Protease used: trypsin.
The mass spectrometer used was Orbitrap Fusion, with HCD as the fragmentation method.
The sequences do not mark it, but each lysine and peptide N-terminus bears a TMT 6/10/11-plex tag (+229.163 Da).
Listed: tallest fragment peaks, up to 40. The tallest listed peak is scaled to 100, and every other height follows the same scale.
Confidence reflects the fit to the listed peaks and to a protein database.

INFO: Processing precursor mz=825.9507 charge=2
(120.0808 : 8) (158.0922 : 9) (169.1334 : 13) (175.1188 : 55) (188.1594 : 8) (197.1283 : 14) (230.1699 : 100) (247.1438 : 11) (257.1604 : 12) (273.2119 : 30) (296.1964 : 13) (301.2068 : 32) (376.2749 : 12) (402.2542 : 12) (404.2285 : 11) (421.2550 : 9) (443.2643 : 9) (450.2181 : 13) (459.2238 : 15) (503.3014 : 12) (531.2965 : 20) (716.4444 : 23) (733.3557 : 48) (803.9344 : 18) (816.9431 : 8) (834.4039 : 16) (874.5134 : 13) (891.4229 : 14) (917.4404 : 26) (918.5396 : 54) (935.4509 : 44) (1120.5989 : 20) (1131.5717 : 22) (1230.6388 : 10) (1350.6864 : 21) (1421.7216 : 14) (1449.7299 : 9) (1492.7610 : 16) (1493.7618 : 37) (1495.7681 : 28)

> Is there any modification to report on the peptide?
None to report.

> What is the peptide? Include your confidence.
{"ATESDTTPVVFVR": "99%"}

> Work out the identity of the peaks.
120.0808,immonium F
158.0922,y1-NH3
169.1334,int PV-CO
175.1188,y1
197.1283,int PV
230.1699,whole tag
247.1438,int VF
257.1604,y2-NH3
273.2119,a1
296.1964,int PVV
301.2068,b1
402.2542,b2
404.2285,y3-NH3
421.2550,y3
443.2643,int PVVF
503.3014,a3
531.2965,b3
716.4444,y6
733.3557,b5
816.9431,prec-H2O++
834.4039,b6
917.4404,b7-H2O
918.5396,y8
935.4509,b7
1120.5989,y10
1131.5717,b9
1230.6388,b10
1350.6864,y12